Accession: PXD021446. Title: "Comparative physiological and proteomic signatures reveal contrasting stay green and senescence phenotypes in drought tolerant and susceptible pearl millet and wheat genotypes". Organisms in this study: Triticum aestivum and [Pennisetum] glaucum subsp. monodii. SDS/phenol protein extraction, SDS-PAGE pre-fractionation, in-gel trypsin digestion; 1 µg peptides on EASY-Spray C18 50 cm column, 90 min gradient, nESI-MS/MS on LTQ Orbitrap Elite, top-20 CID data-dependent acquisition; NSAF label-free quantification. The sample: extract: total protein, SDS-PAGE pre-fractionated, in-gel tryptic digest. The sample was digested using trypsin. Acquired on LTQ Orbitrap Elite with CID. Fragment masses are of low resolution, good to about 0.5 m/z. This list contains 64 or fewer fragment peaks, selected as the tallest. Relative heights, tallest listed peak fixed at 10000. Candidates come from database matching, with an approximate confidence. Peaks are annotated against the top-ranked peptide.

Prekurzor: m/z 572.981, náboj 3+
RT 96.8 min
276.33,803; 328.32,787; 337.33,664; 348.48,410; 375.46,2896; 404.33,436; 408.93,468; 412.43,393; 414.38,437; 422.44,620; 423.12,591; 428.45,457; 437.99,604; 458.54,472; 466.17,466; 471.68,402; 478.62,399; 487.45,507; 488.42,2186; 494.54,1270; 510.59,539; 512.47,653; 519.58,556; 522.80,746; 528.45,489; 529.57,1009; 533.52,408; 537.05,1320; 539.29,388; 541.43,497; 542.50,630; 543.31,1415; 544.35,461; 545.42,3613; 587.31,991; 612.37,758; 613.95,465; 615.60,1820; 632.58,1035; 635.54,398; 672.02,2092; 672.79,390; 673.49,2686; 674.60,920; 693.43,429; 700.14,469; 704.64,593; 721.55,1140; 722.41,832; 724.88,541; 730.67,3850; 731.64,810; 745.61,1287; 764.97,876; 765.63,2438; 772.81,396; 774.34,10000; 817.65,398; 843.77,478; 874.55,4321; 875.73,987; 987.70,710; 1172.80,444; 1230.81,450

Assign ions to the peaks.
ion	m/z
y2	276.33
y4	488.42
y5	545.42
y6	673.49
y7	730.67
y8	843.77
y8^2+	422.44
y15^2+	774.34
b7	632.58
b8	745.61
b9	874.55
b9^2+	437.99
b10	987.70
b10^2+	494.54
b12	1172.80
b13^2+	615.60
b15^2+	721.55
y5-NH3	528.45
y3 or b4	375.46
y10^2+ or b6-H2O	543.31
y13^2+ or b14^2+	672.02
y6 isotope	674.60
y7 isotope	731.64
b9 isotope	875.73

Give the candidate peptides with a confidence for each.
1) AVFGDAALELGQGLVTR [high]

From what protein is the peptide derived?
Cytokinin riboside 5'-monophosphate phosphoribohydrolase (CFC21_035795, A0A9R1F6A4, Triticum aestivum), residues 32 to 48 (shared; other genes: 1).

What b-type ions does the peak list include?
b7, b8, b9, b10, b12, b13 and b15.

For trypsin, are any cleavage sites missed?
None.

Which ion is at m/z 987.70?
Ion: b10. m/z: 987.70. Corresponds to the first 10 residues (AVFGDAALEL), charge 1+.